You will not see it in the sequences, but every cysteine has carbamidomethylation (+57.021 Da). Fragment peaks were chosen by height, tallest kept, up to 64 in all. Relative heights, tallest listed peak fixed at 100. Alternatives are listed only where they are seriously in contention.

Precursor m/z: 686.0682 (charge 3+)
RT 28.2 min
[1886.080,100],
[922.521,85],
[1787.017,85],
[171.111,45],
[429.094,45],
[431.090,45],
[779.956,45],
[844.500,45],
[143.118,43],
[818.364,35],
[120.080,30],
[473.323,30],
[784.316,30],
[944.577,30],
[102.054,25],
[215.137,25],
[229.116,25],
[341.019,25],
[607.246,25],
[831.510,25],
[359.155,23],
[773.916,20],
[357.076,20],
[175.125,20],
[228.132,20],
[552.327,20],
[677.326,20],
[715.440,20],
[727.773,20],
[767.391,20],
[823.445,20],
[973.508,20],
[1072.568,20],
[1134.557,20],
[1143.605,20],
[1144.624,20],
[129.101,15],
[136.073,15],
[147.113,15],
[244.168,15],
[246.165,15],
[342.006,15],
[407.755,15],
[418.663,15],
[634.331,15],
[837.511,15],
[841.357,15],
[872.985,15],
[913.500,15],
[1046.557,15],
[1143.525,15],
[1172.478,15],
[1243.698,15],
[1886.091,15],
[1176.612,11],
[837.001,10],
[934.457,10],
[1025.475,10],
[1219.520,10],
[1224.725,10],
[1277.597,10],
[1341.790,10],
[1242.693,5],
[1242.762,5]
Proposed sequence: AVVDLSSRPFAVVELGLKR [90%]
Formula: C93H158N26O26
Mass error: -0.6 ppm
Bonds covered: 8 of 18
Neutral mass: 2055.183 Da
Order taken from the database: A1-V2, D4-L5, S6-F10, E14-L15, G16-R19
Assignments:
[1886.080,100] = y17,
[922.521,85] = unknown,
[1787.017,85] = y16,
[171.111,45] = b2,
[429.094,45] = unknown,
[431.090,45] = unknown,
[779.956,45] = y14^2,
[844.500,45] = unknown,
[143.118,43] = a2,
[818.364,35] = unknown,
[120.080,30] = imm F,
[473.323,30] = y4,
[784.316,30] = unknown,
[944.577,30] = unknown,
[102.054,25] = imm E,
[215.137,25] = unknown,
[229.116,25] = unknown,
[341.019,25] = unknown,
[607.246,25] = unknown,
[831.510,25] = unknown,
[359.155,23] = unknown,
[773.916,20] = unknown,
[357.076,20] = unknown,
[175.125,20] = unknown,
[228.132,20] = unknown,
[552.327,20] = unknown,
[677.326,20] = unknown,
[715.440,20] = y6,
[727.773,20] = unknown,
[767.391,20] = unknown,
[823.445,20] = unknown,
[973.508,20] = unknown,
[1072.568,20] = b10,
[1134.557,20] = unknown,
[1143.605,20] = b11,
[1144.624,20] = unknown,
[129.101,15] = unknown,
[136.073,15] = unknown,
[147.113,15] = unknown,
[244.168,15] = unknown,
[246.165,15] = unknown,
[342.006,15] = unknown,
[407.755,15] = y7^2,
[418.663,15] = unknown,
[634.331,15] = unknown,
[837.511,15] = unknown,
[841.357,15] = unknown,
[872.985,15] = unknown,
[913.500,15] = unknown,
[1046.557,15] = unknown,
[1143.525,15] = unknown,
[1172.478,15] = unknown,
[1243.698,15] = unknown,
[1886.091,15] = unknown,
[1176.612,11] = unknown,
[837.001,10] = unknown,
[934.457,10] = unknown,
[1025.475,10] = unknown,
[1219.520,10] = unknown,
[1224.725,10] = unknown,
[1277.597,10] = unknown,
[1341.790,10] = unknown,
[1242.693,5] = b12,
[1242.762,5] = unknown

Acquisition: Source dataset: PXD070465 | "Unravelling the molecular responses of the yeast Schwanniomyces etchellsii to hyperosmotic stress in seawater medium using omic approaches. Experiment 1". The sample: organism: Schwanniomyces etchellsii; strain: CECT 11406; material: yeast cells. The peptides come from proteins digested with trypsin. MS instrument: TripleTOF 6600+.